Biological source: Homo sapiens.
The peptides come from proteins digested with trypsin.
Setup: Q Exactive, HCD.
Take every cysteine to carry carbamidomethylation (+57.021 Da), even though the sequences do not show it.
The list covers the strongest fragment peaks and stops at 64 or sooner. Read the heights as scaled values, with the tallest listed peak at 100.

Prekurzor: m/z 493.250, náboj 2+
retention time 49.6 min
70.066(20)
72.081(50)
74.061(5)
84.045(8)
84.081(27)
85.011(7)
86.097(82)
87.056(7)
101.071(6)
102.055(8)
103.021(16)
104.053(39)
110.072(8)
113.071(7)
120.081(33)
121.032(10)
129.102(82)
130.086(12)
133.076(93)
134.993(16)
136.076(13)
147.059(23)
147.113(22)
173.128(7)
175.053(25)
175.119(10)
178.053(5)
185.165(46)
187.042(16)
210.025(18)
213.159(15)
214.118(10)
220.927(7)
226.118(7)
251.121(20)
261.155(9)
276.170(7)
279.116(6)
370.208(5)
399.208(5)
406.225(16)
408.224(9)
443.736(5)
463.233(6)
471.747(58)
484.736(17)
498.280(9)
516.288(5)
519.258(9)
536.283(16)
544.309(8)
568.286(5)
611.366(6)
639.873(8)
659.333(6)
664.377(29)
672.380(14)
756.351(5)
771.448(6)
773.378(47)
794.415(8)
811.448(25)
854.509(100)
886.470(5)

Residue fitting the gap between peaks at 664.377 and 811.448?
The gap equals 147.071 and corresponds to phenylalanine (F), which has a residue mass of 147.068.

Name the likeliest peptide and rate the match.
[Carbamyl]-MFKQFNK
Match confidence: 90%
Next best: none found

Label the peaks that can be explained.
[(84.045, "imm Q-17"), (84.081, "imm K-17"), (87.056, "imm N"), (101.071, "imm Q"), (104.053, "imm M"), (120.081, "imm F"), (129.102, "y1-18"), (130.086, "y1-17"), (147.059, "a1"), (147.113, "y1"), (175.053, "b1"), (261.155, "y2"), (406.225, "y6^2"), (408.224, "y3"), (484.736, "parent-17^2"), (519.258, "y4-17"), (536.283, "y4"), (664.377, "y5"), (794.415, "y6-17"), (811.448, "y6")]

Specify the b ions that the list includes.
b1.

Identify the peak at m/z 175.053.
m/z 175.053 is due to b1, that is, the first residue (M), charge 1+.